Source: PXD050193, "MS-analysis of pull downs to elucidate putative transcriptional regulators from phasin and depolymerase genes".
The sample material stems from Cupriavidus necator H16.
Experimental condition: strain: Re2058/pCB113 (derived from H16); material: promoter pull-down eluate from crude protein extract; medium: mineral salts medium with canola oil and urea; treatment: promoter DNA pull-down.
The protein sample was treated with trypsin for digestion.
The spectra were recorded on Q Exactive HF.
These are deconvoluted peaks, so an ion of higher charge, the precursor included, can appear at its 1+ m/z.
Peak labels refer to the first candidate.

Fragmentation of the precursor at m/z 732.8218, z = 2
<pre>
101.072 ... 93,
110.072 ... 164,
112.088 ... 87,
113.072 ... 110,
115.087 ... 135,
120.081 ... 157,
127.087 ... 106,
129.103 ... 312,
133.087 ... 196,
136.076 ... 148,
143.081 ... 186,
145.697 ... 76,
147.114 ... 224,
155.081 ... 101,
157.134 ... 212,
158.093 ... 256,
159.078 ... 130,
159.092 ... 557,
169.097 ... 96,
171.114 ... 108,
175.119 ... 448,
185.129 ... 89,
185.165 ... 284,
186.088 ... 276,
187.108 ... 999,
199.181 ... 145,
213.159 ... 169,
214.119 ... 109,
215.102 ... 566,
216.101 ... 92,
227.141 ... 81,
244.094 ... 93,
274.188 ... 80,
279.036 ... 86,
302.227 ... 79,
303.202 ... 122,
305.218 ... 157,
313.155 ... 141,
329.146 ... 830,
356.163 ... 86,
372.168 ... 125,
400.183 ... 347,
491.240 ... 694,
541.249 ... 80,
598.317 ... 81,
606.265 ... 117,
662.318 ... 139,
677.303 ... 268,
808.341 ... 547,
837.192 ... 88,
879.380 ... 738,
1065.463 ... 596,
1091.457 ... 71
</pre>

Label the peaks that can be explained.
112.088 -> Imm-R-NH3 | 158.093 -> y1-NH3 | 159.092 -> Imm-W | 175.119 -> y1 | 186.088 -> internal-NA | 187.108 -> a2 | 214.119 -> internal-VN | 215.102 -> b2 | 244.094 -> internal-AN[Deamidated]G | 274.188 -> y2 | 329.146 -> b3 | 372.168 -> internal-NAW | 400.183 -> b4 | 491.240 -> y4 | 606.265 -> y5 | 677.303 -> y6 | 808.341 -> y7 | 879.380 -> y8 | 1065.463 -> y9

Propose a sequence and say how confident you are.
DVNAWAMAN[Deamidated]GC[Carbamidomethyl]VR, 0.99

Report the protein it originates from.
Zn-dependent protease with chaperone function (htpX1, Q0K9K3), residues 118 to 130; it is shared, with other genes numbering 2.

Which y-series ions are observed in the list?
y1, y2, y4, y5, y6, y7, y8 and y9.